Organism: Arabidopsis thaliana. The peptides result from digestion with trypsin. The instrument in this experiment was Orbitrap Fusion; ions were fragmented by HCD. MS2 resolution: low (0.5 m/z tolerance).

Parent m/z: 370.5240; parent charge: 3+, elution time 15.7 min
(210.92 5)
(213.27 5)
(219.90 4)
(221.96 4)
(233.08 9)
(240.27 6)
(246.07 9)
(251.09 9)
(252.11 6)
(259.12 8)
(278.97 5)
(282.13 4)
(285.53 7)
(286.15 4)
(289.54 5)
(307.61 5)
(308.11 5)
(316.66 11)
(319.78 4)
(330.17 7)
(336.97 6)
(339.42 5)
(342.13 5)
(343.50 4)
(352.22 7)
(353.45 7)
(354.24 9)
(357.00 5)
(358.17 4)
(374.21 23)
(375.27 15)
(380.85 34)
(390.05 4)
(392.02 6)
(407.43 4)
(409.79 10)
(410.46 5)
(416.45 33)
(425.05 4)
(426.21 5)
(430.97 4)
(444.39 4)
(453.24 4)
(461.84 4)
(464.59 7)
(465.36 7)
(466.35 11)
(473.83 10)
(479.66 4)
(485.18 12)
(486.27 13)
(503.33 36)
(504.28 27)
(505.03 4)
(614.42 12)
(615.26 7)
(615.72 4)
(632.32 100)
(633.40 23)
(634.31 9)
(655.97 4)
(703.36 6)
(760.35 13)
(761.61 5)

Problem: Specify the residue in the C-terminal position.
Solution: Lysine, symbol K.

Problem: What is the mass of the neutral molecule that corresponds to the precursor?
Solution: It comes to 1108.550 Da, via (m/z − 1.00728) × 3.

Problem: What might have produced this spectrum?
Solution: YDAKEEARK, confident

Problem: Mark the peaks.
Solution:
251.09 a2
278.97 b2
316.66 y5^2+
374.21 y3
380.85 y6^2+
416.45 y7^2+
486.27 y4-17
503.33 y4
632.32 y5
633.40 y5 isotope
760.35 y6

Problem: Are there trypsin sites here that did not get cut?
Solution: 2 missed: after K4 and R8.

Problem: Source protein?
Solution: Pre-mRNA-splicing factor SLU7-B (SMP2, O23174), residues 160 to 168; the same sequence is also encoded elsewhere (other genes: 1).

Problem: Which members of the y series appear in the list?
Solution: y3, y4, y5, y6 and y7.